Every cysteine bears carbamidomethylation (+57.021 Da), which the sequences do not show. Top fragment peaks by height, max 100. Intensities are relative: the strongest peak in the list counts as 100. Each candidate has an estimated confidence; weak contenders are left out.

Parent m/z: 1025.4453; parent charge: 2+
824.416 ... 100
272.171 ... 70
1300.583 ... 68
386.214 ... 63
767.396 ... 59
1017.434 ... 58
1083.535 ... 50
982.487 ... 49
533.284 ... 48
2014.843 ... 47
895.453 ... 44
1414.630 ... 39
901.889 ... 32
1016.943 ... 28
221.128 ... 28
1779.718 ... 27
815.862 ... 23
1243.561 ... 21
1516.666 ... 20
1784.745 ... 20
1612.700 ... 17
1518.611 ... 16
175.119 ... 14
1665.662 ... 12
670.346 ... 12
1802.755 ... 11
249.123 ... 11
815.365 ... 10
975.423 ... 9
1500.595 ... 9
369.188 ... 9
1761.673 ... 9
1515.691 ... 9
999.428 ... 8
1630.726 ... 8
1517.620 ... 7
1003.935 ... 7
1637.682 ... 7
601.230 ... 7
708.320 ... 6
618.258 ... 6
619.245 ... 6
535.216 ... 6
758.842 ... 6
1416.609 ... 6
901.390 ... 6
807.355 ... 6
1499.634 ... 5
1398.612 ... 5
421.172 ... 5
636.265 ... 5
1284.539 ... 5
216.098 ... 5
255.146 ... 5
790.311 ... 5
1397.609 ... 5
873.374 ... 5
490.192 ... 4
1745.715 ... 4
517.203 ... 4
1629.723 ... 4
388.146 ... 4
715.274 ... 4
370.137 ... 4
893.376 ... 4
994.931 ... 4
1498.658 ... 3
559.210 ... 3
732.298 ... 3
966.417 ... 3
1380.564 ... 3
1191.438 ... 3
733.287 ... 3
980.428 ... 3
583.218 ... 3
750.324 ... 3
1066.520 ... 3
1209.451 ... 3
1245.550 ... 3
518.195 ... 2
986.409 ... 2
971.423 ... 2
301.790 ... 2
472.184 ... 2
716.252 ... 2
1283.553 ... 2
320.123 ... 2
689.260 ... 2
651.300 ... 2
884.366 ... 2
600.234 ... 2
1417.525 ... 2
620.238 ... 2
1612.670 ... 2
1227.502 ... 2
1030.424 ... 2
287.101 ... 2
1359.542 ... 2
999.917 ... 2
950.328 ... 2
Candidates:
* TFGDNTNGCTSAGPHFNPR | confident
Calculated mass: 2048.8759 Da
Error: +0.1 ppm
Intensity explained: 68%
Backbone bonds with an ion: 16 of 18
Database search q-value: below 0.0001
Protein: Superoxide dismutase [Cu-Zn] (SMACR_05035, A0A8S9A5J0)
Location: 50-68
Species: Sordaria macrospora
Order not shown by the fragments: T1-F2, G3-D4
Peak assignments: 824.416 [y7], 272.171 [y2], 1300.583 [y12], 386.214 [y3], 767.396 [y6], 1083.535 [y10], 982.487 [y9], 533.284 [y4], 895.453 [y8], 1414.630 [y13], 1016.943 [precursor-NH3(2+)], 221.128 [a2], 1243.561 [y11], 1784.745 [y17-NH3], 1612.700 [y15-NH3], 175.119 [y1], 670.346 [y5], 249.123 [b2], 815.365 [y15(2+)], 1500.595 [b15-NH3], 369.188 [y3-NH3], 1515.691 [y14], 1630.726 [y15 13C], 1517.620 [b15], 618.258 [b6-H2O], 535.216 [b5], 901.390 [y17(2+)], 1398.612 [y13-NH3 13C], 421.172 [b4], 636.265 [b6], 216.098 [int(NT)], 255.146 [y2-NH3], 1397.609 [y13-NH3], 517.203 [b5-H2O], 1629.723 [y15], 388.146 [int(GDNT)], 1498.658 [y14-NH3], 732.298 [b7-H2O], 966.417 [y18-NH3(2+)], 1380.564 [b14], 733.287 [b7-NH3], 1066.520 [y10-NH3], 1209.451 [b12-NH3], 518.195 [b5-NH3], 1283.553 [y12-NH3], 320.123 [int(FGD)], 287.101 [int(GDN)], 950.328 [b9-NH3]

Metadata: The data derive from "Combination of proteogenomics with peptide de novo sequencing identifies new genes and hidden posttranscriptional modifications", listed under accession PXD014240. The analysed material came from Sordaria macrospora. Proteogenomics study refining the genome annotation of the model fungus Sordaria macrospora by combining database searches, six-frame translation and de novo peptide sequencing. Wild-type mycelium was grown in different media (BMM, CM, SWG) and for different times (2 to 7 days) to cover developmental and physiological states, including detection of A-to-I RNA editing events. Recorded for this sample: strain: R19027 (wild type); genotype: wild type; genome: PRJNA391581; material: mycelium; time: 7 days; medium: BMM liquid medium; method: trypsin digestion, pH 8. The proteins underwent trypsin digestion.